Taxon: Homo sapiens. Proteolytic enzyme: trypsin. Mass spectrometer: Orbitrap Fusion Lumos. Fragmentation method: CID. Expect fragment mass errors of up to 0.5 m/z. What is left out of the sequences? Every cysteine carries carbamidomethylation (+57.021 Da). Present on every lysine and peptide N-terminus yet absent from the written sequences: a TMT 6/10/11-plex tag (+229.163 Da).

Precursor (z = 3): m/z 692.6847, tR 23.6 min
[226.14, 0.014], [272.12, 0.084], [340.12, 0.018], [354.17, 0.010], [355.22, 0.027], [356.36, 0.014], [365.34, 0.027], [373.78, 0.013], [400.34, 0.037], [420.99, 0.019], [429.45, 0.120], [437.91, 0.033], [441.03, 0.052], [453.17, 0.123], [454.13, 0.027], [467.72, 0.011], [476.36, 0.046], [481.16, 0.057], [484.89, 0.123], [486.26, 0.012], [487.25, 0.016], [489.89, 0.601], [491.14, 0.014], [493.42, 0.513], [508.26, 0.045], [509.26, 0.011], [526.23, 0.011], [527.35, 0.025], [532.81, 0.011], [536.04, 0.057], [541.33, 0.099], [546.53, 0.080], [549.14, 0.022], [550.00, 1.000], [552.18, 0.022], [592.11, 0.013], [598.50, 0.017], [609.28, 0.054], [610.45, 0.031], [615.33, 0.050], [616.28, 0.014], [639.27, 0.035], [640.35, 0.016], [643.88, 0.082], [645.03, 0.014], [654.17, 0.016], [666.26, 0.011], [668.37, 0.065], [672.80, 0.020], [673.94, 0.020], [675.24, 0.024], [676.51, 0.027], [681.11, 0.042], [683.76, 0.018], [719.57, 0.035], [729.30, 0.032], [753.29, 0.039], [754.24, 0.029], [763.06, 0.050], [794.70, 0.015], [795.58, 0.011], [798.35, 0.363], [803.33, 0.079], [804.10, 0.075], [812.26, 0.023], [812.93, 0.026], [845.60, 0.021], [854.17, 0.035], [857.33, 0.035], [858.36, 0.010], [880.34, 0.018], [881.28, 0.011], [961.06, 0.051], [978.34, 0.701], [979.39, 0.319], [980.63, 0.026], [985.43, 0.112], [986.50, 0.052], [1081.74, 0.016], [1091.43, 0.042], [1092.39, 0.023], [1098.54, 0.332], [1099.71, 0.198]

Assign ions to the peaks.
550.00 -> b8^2+; 978.34 -> y8; 489.89 -> y8^2+; 493.42 -> b7^2+; 1098.54 -> b8; 979.39 -> y8 13C; 1099.71 -> b8 13C; 453.17 -> y3; 429.45 -> b6^2+; 985.43 -> b7; 272.12 -> y2; 546.53 -> y9^2+; 803.33 -> b13-18^2+; 986.50 -> b7 13C; 615.33 -> b4; 1091.43 -> y9; 753.29 -> y6; 400.34 -> b2; 857.33 -> b6; 639.27 -> y5; 729.30 -> b5; 355.22 -> y3-98; 1092.39 -> y9 13C; 552.18 -> y4; 640.35 -> y5 13C; 616.28 -> b4 13C; 858.36 -> b6 13C

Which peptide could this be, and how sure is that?
GLSQNQQIPQNSVT[Phospho]PR
Estimated probability: 99%

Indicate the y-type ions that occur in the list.
y2, y3, y4, y5, y6, y8 and y9.

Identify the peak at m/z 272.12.
The identity of the m/z 272.12 peak is y2: the last 2 residues (PR), charge 1+.

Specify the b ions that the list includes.
b2, b4, b5, b6, b7 and b8.